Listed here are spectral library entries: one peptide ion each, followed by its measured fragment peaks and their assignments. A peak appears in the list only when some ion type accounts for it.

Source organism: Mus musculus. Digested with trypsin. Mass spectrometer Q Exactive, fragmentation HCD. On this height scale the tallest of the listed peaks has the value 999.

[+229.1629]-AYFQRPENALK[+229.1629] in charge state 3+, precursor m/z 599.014
101.071 94 immonium Q
112.087 120 immonium R-NH3
120.081 322 immonium F
136.075 201 immonium Y
199.107 82 int. PE-CO
227.102 92 int. PE
230.170 999 cleaved tag
273.212 166 a1
301.207 283 b1
376.275 466 y1
448.252 108 b5(2+)
464.270 346 b2
489.359 202 y2
560.395 131 y3
611.338 224 b3
674.439 161 y4
739.397 112 b4
878.470 147 b5-NH3
900.533 272 y6
Certainty: 99%